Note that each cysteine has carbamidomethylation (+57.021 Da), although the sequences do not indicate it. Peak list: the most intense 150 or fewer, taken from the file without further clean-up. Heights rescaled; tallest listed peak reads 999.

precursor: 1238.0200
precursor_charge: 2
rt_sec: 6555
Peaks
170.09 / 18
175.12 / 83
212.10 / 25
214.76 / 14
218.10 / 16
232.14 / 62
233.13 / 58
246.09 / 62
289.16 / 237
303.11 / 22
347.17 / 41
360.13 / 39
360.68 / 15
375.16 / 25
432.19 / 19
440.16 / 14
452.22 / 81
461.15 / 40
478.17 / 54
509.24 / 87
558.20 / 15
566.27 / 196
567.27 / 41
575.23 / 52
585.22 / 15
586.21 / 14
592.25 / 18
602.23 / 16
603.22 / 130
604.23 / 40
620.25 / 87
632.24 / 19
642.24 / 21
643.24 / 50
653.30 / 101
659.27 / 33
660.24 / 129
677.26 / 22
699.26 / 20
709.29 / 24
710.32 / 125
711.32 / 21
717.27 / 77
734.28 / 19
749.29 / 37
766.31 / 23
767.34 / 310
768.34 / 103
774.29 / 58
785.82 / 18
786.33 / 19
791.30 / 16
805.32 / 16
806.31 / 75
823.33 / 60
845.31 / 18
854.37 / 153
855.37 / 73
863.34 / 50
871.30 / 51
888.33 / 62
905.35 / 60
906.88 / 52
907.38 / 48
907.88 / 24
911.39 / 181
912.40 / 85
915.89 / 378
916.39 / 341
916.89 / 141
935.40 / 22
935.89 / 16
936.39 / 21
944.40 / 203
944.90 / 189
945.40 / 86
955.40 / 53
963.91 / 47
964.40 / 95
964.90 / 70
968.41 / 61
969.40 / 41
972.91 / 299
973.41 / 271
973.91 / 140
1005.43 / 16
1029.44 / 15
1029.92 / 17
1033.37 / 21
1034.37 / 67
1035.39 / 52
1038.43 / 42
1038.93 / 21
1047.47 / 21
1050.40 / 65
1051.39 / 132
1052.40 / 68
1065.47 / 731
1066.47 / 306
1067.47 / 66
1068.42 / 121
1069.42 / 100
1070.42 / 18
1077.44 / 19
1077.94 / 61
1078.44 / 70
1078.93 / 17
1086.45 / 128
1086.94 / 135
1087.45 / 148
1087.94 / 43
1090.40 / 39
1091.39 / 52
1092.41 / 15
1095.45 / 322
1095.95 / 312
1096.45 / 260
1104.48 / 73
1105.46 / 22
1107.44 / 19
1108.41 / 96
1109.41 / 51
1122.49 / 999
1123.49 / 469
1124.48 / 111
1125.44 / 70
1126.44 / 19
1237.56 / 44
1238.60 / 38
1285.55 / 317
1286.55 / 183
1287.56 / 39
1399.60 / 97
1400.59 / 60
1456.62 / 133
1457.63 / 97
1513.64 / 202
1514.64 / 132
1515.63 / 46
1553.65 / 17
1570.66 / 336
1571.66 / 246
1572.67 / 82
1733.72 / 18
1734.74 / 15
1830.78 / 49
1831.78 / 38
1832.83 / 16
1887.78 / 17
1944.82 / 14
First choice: (+42.01)-SRNMGGPYGGGNYGPGGSGGSGGYGGR
Estimated confidence: confident, 99%
PTMs: acetylation on the N-terminus; Molecular formula: C101H147N35O37S; Error: -6.6 ppm; Protein match: Heterogeneous nuclear ribonucleoproteins A2/B1 (HNRNPA2B1, P22626); Protein's organism: Homo sapiens; Observed mass: 2474.025 Da; Order not fixed by the main ion series: S1-R2
Assigned peaks: 175.12 is y1+, 212.10 is internal-GGP, 218.10 is internal-NM-CO, 232.14 is y2+, 246.09 is internal-NM, 289.16 is y3+, 303.11 is internal-NMG, 360.13 is internal-NMGG, 375.16 is internal-GGPY, 432.19 is internal-NYGP, 452.22 is y4+, 509.24 is y5+, 566.27 is y6+, 567.27 is y6+ 13C, 653.30 is y7+, 710.32 is y8+, 711.32 is y8+ 13C, 767.34 is y9+, 768.34 is y9+ 13C, 785.82 is y19++, 786.33 is y19++ 13C, 854.37 is y10+, 855.37 is y10+ 13C, 906.88 is y21-H2O++, 907.38 is y21-H2O++ 13C, 907.88 is y21-H2O++ 13C2, 911.39 is y11+, 912.40 is y11+ 13C, 915.89 is y21++, 916.39 is y21++ 13C, 916.89 is y21++ 13C2, 935.40 is y22-H2O++, 935.89 is y22-H2O++ 13C, 936.39 is y22-H2O++ 13C2, 944.40 is y22++, 944.90 is y22++ 13C, 945.40 is y22++ 13C2, 955.40 is b21++, 963.91 is y23-H2O++, 964.40 is y23-NH3++, 964.90 is y23-NH3++ 13C, 968.41 is y12+, 969.40 is y12+ 13C, 972.91 is y23++, 973.41 is y23++ 13C, 973.91 is y23++ 13C2, 1029.92 is y24-NH3++, 1038.43 is y24++, 1038.93 is y24++ 13C, 1065.47 is y13+, 1066.47 is y13+ 13C, 1067.47 is y13+ 13C2, 1086.45 is y25-H2O++, 1095.45 is y25++, 1095.95 is y25++ 13C, 1096.45 is y25++ 13C2, 1104.48 is y14-H2O+, 1105.46 is y14-NH3+, 1122.49 is y14+, 1123.49 is y14+ 13C, 1285.55 is y15+, 1286.55 is y15+ 13C, 1287.56 is y15+ 13C2, 1399.60 is y16+, 1400.59 is y16+ 13C, 1456.62 is y17+, 1457.63 is y17+ 13C, 1513.64 is y18+, 1514.64 is y18+ 13C, 1553.65 is y19-NH3+, 1570.66 is y19+, 1571.66 is y19+ 13C, 1572.67 is y19+ 13C2, 1733.72 is y20+, 1830.78 is y21+, 1831.78 is y21+ 13C, 1887.78 is y22+, 1944.82 is y23+

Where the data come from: Source species: Homo sapiens. The sample: material: glioblastoma cell line cells. The spectra were recorded with HCD fragmentation.